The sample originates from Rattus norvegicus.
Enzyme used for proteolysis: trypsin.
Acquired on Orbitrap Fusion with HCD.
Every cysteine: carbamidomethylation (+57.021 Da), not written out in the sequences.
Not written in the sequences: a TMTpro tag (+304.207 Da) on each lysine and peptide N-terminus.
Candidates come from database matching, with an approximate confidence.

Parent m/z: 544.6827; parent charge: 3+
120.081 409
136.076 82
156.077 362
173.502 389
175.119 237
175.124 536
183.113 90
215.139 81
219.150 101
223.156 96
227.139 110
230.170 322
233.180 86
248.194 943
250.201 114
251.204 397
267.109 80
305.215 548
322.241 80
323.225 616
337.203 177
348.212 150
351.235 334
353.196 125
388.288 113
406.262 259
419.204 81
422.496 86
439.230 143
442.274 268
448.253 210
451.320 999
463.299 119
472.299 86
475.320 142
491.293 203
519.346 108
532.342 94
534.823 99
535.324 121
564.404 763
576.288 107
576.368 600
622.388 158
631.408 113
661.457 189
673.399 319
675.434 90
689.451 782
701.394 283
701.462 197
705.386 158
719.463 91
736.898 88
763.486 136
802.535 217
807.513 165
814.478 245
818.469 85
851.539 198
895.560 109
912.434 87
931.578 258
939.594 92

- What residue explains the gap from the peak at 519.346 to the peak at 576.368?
  Gap: 57.022 | Match: glycine (G) | Residue mass: 57.021

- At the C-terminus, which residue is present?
  Lysine (K)

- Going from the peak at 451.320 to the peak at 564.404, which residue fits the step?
  Gap 113.084: leucine or isoleucine (L/I), residue mass 113.084.

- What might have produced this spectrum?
  TIGIIEHLK
Confidence: 0.99

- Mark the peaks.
  cleaved tag 305.22, y3^2 351.24, b1 406.26, y1 451.32, y5^2 472.30, b2 519.35, b7^2 534.82, b7^2 M+1 535.32, y2 564.40, b3 576.37, a4 661.46, b4 689.45, y3 701.46, b5 802.54, b6 931.58

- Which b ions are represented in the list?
  b1, b2, b3, b4, b5, b6 and b7.

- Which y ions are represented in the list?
  y1, y2, y3 and y5.